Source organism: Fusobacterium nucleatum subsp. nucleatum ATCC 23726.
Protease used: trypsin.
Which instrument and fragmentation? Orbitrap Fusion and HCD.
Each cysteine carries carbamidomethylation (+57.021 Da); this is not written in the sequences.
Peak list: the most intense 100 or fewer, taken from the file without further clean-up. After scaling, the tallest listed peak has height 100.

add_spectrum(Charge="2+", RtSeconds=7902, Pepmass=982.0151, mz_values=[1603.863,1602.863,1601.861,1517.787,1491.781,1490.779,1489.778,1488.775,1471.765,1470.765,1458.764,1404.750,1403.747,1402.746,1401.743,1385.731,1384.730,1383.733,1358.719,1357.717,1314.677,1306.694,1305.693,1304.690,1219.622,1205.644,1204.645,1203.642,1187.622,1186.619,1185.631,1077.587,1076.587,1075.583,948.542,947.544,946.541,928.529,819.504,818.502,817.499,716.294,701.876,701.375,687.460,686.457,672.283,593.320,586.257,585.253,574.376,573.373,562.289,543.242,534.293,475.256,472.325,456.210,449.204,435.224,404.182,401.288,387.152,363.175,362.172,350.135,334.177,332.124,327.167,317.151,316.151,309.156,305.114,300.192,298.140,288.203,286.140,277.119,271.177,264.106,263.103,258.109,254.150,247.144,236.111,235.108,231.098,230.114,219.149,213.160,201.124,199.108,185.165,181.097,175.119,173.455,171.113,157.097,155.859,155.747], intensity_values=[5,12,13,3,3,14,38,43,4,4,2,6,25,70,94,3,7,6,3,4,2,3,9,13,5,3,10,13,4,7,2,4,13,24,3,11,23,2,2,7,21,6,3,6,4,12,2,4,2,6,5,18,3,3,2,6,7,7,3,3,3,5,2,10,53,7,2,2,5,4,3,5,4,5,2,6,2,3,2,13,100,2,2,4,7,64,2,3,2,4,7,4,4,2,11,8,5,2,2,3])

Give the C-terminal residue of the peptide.
Arginine, R.

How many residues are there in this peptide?
It has 17 residues.

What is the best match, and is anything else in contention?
{"DFVLSPTQEEMITAIIR": "99%"}

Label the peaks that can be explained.
171.113: internal PT-CO, 175.119: y1, 181.097: internal PT-H2O, 185.165: internal VL-CO, 199.108: internal PT, 201.124: internal LS, 213.160: internal VL, 219.149: internal FV-CO, 230.114: internal TQ, 235.108: a2, 236.111: a2 13C, 247.144: internal FV, 258.109: internal QE, 263.103: b2, 264.106: b2 13C, 271.177: y2-NH3, 286.140: internal SPT, 288.203: y2, 300.192: internal VLS, 309.156: internal PTQ-H2O, 327.167: internal PTQ, 334.177: a3, 362.172: b3, 363.175: b3 13C, 387.152: internal QEE, 401.288: y3, 456.210: internal PTQE, 472.325: y4, 475.256: b4, 534.293: a5, 562.289: b5, 573.373: y5, 574.376: y5 13C, 585.253: internal PTQEE, 586.257: internal PTQEE 13C, 593.320: y10-H2O++, 686.457: y6, 687.460: y6 13C, 701.375: y12++, 701.876: y12++ 13C, 716.294: internal PTQEEM, 817.499: y7, 818.502: y7 13C, 819.504: y7 13C2, 928.529: y8-H2O, 946.541: y8, 947.544: y8 13C, 948.542: y8 13C2, 1075.583: y9, 1076.587: y9 13C, 1077.587: y9 13C2, 1185.631: y10-H2O, 1186.619: y10-NH3, 1187.622: y10-NH3 13C, 1203.642: y10, 1204.645: y10 13C, 1205.644: y10 13C2, 1304.690: y11, 1305.693: y11 13C, 1306.694: y11 13C2, 1383.733: y12-H2O, 1384.730: y12-H2O 13C, 1385.731: y12-H2O 13C2, 1401.743: y12, 1402.746: y12 13C, 1403.747: y12 13C2, 1404.750: y12 13C3, 1470.765: y13-H2O, 1471.765: y13-H2O 13C, 1488.775: y13, 1489.778: y13 13C, 1490.779: y13 13C2, 1491.781: y13 13C3, 1601.861: y14, 1602.863: y14 13C, 1603.863: y14 13C2

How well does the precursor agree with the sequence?
Calculated m/z: 982.0139; error: +1.2 ppm.

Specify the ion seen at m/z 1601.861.
The ion y14 accounts for m/z 1601.861: the last 14 residues (LSPTQEEMITAIIR), charge 1+.